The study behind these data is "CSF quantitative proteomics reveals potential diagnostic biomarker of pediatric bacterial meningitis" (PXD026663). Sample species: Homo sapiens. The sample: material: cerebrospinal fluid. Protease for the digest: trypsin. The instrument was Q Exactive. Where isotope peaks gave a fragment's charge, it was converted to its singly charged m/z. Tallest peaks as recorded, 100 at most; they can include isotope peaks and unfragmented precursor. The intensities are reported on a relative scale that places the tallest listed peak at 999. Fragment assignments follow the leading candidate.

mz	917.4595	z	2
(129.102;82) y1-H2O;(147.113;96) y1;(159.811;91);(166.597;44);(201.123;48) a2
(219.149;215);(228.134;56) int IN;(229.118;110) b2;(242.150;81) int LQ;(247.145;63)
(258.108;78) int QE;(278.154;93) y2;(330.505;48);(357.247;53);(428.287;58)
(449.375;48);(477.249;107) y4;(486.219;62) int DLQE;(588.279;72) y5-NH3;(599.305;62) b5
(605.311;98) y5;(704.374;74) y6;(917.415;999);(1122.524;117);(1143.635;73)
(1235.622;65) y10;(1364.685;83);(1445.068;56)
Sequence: LDLQEINNW(kyn)VQAQMK
Estimated confidence: 85%
Modified residues: oxidation to kynurenine on W9
Molecular formula: C79H128N22O26S
Monoisotopic mass: 1832.9091 Da
Precursor mass error: -2.5 ppm
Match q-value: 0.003
Protein's organism: Homo sapiens
Measured neutral mass: 1832.904 Da
Order taken from the database: L1-D2, L3-E5, I6-W9, A12-Q13